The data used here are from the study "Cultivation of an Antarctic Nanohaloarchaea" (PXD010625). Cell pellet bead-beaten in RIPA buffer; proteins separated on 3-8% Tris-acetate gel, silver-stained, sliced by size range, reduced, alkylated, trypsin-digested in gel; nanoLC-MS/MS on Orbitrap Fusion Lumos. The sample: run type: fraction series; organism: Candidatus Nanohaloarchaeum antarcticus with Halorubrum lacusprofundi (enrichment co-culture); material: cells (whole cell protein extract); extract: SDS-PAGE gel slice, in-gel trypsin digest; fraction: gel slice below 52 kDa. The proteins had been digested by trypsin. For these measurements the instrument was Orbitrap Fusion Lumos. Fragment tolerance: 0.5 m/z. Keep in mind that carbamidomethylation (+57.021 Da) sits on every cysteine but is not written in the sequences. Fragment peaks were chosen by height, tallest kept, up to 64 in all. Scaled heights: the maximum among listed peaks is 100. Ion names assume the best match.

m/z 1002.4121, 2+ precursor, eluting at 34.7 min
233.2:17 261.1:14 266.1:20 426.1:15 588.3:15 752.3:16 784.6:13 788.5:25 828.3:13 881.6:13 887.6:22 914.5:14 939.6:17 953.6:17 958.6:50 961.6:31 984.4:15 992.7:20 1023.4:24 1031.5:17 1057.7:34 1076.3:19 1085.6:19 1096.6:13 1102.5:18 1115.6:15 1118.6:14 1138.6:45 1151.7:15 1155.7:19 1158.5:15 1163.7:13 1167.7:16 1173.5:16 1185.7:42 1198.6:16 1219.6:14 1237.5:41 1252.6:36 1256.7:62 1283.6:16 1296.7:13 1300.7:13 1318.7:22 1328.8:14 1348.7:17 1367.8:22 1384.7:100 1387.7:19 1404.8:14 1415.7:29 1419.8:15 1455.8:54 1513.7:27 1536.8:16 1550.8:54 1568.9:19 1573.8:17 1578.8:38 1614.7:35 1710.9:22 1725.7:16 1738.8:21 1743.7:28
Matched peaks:
y2 +SC	266.1
y3 +C	426.1
y5 +YY	752.3
y7 +RD	1023.4
y8 +D	1138.6
y9 +V	1237.5
y10 +F	1384.7
y11 +E	1513.7
y12 +T	1614.7
y13 +E	1743.7
b2 +LF	261.1
b10	1252.6
b11 +Y	1415.7
b12 +Y	1578.8
b13 +C	1738.8
y9-H2O	1219.6
y13-H2O	1725.7
a2	233.2
a11	1387.7
a12	1550.8
Proposed sequence: LFETEFVDRDYYCSC
How sure: 0.99
Elemental formula: C88H122N20O30S2
Intensity explained: 40%
Bonds covered: 11 of 14
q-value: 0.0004
Residues the ladder does not order: L1-F2, R9-D10, S14-C15